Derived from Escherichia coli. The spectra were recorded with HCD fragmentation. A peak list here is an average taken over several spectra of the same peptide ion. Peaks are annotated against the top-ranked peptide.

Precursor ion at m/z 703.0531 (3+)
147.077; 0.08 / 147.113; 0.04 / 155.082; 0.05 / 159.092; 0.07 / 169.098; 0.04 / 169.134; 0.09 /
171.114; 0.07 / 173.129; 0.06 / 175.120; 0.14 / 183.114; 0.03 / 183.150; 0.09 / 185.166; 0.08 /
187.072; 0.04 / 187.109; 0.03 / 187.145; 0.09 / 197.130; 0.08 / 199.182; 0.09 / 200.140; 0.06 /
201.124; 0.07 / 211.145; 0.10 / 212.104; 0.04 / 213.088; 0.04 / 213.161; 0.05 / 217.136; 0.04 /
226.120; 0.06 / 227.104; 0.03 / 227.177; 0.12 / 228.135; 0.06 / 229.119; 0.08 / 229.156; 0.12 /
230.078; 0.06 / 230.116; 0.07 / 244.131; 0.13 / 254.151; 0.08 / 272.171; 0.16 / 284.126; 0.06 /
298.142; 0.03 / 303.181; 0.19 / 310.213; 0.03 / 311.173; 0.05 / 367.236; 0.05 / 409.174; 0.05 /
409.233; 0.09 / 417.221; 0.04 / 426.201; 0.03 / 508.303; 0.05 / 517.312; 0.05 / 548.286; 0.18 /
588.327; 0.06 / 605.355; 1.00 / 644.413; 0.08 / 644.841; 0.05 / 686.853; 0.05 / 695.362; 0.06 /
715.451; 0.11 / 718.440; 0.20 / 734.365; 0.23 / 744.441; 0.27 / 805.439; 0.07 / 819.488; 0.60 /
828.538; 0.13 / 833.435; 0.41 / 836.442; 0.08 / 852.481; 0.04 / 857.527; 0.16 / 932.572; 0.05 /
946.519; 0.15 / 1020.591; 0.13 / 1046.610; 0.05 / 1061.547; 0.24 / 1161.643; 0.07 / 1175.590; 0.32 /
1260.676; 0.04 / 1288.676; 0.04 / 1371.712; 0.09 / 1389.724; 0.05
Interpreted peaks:
175.120 y1+ +R
272.171 y2+ +P
409.233 y3+ +H
508.303 y4+ +V
605.355 y5+ +P
303.181 y5++
718.440 y6+ +I
819.488 y7+ +T
932.572 y8+ +I
1046.610 y9+ +N
1161.643 y10+ +D
548.286 b4+
734.365 b5+ +W
833.435 b6+ +V
417.221 b6++
946.519 b7+ +L
1061.547 b8+ +D
1175.590 b9+ +N
1288.676 b10+ +I
644.841 b10++
1389.724 b11+ +T
695.362 b11++
588.327 y5-NH3+
1371.712 b11-H2O+
686.853 b11-NH3++
805.439 a6+
1260.676 a10+
169.134 int PV-CO
183.150 int IP-CO
185.166 int VL-CO
197.130 int PV
200.140 int NI-CO
201.124 int LD-CO
211.145 int IP
213.161 int VL
228.135 int NI
229.119 int LD
230.078 int DN
310.213 int IPV
159.092 Imm-W
Rank 1: RLYDWVLDNITIPVHPR 99%
Modified residues: none | Monoisotopic mass: 2106.1374 Da | Explained intensity: 67% | Cleavages seen: 13 of 16 | Source protein: Glutamine--tRNA ligase (glnS, P00962) | Position in protein: 239-255 | Organism: Escherichia coli